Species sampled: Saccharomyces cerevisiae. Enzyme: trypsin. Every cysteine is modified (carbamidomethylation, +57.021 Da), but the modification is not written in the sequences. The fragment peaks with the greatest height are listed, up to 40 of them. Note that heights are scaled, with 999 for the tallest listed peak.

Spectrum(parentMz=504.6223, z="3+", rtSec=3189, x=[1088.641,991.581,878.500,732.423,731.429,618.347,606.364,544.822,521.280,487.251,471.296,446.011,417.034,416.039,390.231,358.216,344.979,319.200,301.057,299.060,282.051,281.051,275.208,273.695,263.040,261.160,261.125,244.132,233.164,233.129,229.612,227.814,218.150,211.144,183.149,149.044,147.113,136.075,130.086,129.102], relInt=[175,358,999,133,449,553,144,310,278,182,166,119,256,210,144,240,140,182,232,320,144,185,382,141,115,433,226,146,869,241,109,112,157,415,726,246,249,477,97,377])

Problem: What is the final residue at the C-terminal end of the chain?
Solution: Lysine (K)

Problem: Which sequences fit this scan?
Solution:
1. FLYPIFLLDDKK (confidence 99%)

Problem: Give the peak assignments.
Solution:
147.113 y1+ +K
275.208 y2+ +K
390.231 y3+ +D
618.347 y5+ +LD
731.429 y6+ +L
878.500 y7+ +F
991.581 y8+ +I
1088.641 y9+ +P
544.822 y9++
261.160 b2+ +FL
521.280 b4+ +YP
129.102 y1-H2O+
130.086 y1-NH3+
487.251 y4-H2O+
244.132 y4-H2O++
233.164 a2+
183.149 int PI-CO
211.144 int PI
233.129 int YP-CO
261.125 int YP
358.216 int PIF
471.296 int PIFL
136.075 imm Y

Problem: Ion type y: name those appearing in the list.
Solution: y1, y2, y3, y5, y6, y7, y8 and y9.

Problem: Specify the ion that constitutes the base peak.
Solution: The peak at m/z 878.500 is the ion y7+, which here means the last 7 residues (FLLDDKK), charge 1+.

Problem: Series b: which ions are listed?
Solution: b2 and b4.

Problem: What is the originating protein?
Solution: Nucleoporin NUP85 (NUP85, P46673), residues 670 to 681.